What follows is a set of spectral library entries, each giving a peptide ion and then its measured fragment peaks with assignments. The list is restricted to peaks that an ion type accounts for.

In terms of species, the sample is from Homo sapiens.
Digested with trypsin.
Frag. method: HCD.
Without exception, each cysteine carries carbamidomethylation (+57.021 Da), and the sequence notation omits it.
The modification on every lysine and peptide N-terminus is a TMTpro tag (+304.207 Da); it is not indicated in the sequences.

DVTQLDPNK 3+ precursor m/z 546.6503
212.102 2042 = int PN
305.216 1578 = tag ion
323.197 1284 = y3-NH3²⁺
331.714 2201 = y3²⁺
420.242 7588 = b1
451.322 4683 = y1
519.309 8340 = b2
548.340 1564 = y2-NH3
565.362 7495 = y2
602.346 3713 = b3-H2O
620.357 4829 = b3
662.414 10000 = y3
730.401 1436 = b4-H2O
748.415 7085 = b4
976.526 2229 = b6
Match probability: 99%

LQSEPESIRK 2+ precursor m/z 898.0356
305.215 2906 = tag ion
390.305 2447 = a1
418.300 5222 = b1
451.322 2640 = y1
517.320 949 = y6²⁺
518.364 493 = a2
546.360 2569 = b2
590.397 684 = y2-NH3
605.394 329 = a3
607.423 703 = y2
633.391 1226 = b3
672.875 530 = b9²⁺
689.388 500 = y9²⁺
720.507 610 = y3
734.439 1400 = a4
744.424 695 = b4-H2O
762.434 3985 = b4
790.511 733 = y4-NH3
807.538 3701 = y4
889.027 479 = prec-H2O²⁺
889.523 4054 = prec-NH3²⁺
936.583 323 = y5
988.529 931 = b6
1016.609 1943 = y6-NH3
1033.634 10000 = y6
1145.658 404 = y7-NH3
1162.678 1273 = y7
1188.638 597 = b8
1232.686 713 = y8-NH3
1249.707 2875 = y8
1344.737 854 = b9
1359.764 783 = y9-H2O
1360.745 1510 = y9-NH3
1377.766 4272 = y9
Match probability: 99%

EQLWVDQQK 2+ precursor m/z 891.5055
159.092 601 = imm W
300.171 455 = int LW
305.216 3907 = tag ion
401.181 306 = int WVD
406.265 1280 = a1
428.229 468 = int QLW
434.259 5956 = b1
451.321 5848 = y1
534.326 1145 = a2
561.372 307 = y2-H2O
562.316 8440 = b2
579.381 2338 = y2
675.401 10000 = b3
689.424 927 = y3-H2O
690.412 3002 = y3-NH3
707.439 4819 = y3
805.439 549 = y4-NH3
822.465 5983 = y4
833.488 2908 = a4
843.472 311 = b4-H2O
861.480 6852 = b4
882.506 285 = prec-H2O²⁺
882.995 857 = prec-NH3²⁺
921.533 3386 = y5
932.555 423 = a5
960.547 3920 = b5
1058.550 469 = b6-NH3
1075.575 5235 = b6
1090.594 290 = y6-NH3
1107.611 3610 = y6
1175.632 260 = a7
1203.629 1755 = b7
1220.689 1506 = y7
1303.705 394 = a8
1331.694 1253 = b8
1348.754 624 = y8
Match probability: 99%

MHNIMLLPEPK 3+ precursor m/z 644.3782
110.071 2571 = imm H
183.149 159 = int LP-CO
199.108 973 = int PE-CO
200.139 216 = int NI-CO
211.144 107 = int LP
217.137 175 = int IM-CO
227.103 854 = int PE
228.135 239 = int NI
245.132 135 = int IM
274.691 755 = y2²⁺
287.162 1635 = b2²⁺
305.215 834 = tag ion
335.178 173 = b3-H2O²⁺
344.183 10000 = b3²⁺
391.721 128 = b4-H2O²⁺
400.725 6909 = b4²⁺
436.256 864 = b1
451.321 2438 = y1
466.246 1670 = b5²⁺
522.786 161 = b6²⁺
545.318 163 = a2
548.374 6426 = y2
573.315 1143 = b2
677.421 349 = y3
687.357 1011 = b3
772.447 193 = a4
774.469 2346 = y4
800.443 681 = b4
887.551 152 = y5
931.483 877 = b5
1016.569 150 = a6
1044.571 482 = b6
Match probability: 99%

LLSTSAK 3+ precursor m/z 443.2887
159.076 584 = int SA
161.092 746 = int ST-CO
171.076 1305 = int ST-H2O
189.087 327 = int ST
261.683 240 = y2²⁺
305.216 2761 = tag ion
390.305 1968 = a1
418.300 10000 = b1
451.321 9141 = y1
503.389 456 = a2
522.358 4404 = y2
531.383 5381 = b2
590.423 383 = a3
591.377 277 = y3-H2O
600.405 3066 = b3-H2O
609.390 2288 = y3
618.415 2344 = b3
691.468 214 = a4
701.453 1416 = b4-H2O
710.437 309 = y4
719.463 500 = b4
788.485 581 = b5-H2O
806.499 123 = b5
Match probability: 99%